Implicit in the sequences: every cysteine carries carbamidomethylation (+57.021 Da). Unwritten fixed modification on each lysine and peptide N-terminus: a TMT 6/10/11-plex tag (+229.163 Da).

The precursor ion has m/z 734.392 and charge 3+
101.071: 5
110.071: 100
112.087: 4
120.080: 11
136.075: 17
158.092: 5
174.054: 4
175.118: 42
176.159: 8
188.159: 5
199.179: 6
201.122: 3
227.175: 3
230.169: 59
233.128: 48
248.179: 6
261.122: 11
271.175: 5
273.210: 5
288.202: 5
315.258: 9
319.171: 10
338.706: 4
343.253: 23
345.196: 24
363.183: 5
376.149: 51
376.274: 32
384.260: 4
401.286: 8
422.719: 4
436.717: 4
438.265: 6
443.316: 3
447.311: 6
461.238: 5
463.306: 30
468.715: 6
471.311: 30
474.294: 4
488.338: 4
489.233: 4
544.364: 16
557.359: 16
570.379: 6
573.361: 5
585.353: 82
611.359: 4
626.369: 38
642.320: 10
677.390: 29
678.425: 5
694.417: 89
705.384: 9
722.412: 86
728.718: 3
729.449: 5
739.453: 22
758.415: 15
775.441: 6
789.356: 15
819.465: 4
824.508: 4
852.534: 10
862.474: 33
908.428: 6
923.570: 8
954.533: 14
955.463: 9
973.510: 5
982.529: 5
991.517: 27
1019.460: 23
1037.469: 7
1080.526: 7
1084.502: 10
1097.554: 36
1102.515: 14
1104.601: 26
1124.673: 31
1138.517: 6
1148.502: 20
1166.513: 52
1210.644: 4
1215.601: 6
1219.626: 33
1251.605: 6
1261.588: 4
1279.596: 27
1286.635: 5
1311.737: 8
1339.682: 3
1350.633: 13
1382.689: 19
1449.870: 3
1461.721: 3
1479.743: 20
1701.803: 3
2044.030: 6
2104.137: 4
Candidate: LQNHPYDLESW[Dioxidation]GVLIR (prob. 0.85)
PTMs: dioxidation on W11; Elemental formula: C97[13C]4H154N25[15N]O29; Explained intensity: 61%; Bond coverage: 14 of 15; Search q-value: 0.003; Protein's organism: Nematostella vectensis; Order not fixed by the main ion series: W11-G12
Peak annotations: 175.118 = y1, 288.202 = y2, 401.286 = y3, 775.441 = y6, 862.474 = y7, 991.517 = y8, 1104.601 = y9, 1219.626 = y10, 1382.689 = y11, 1479.743 = y12, 343.253 = b1, 471.311 = b2, 585.353 = b3, 722.412 = b4, 819.465 = b5, 982.529 = b6, 1097.554 = b7, 1210.644 = b8, 1339.682 = b9, 1701.803 = b12, 158.092 = y1-NH3, 271.175 = y2-NH3, 384.260 = y3-NH3, 758.415 = y6-NH3, 973.510 = y8-H2O, 1461.721 = y12-H2O, 705.384 = b4-NH3, 1080.526 = b7-NH3, 315.258 = a1, 443.316 = a2, 557.359 = a3, 694.417 = a4, 954.533 = a6, 728.718 = parent-NH3+++, 199.179 = internal LI-CO, 227.175 = internal LI, 233.128 = internal PY-CO, 261.122 = internal PY, 376.149 = internal PYD, 489.233 = internal PYDL, 101.071 = immonium Q, 110.071 = immonium H, 112.087 = immonium R-NH3, 136.075 = immonium Y, 230.169 = whole tag

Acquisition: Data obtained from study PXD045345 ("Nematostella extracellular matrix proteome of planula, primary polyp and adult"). The sample material stems from Nematostella vectensis. Experimental condition: material: decellularized mesoglea (extracellular matrix). Cleavage enzyme: trypsin. Instrument | Q Exactive.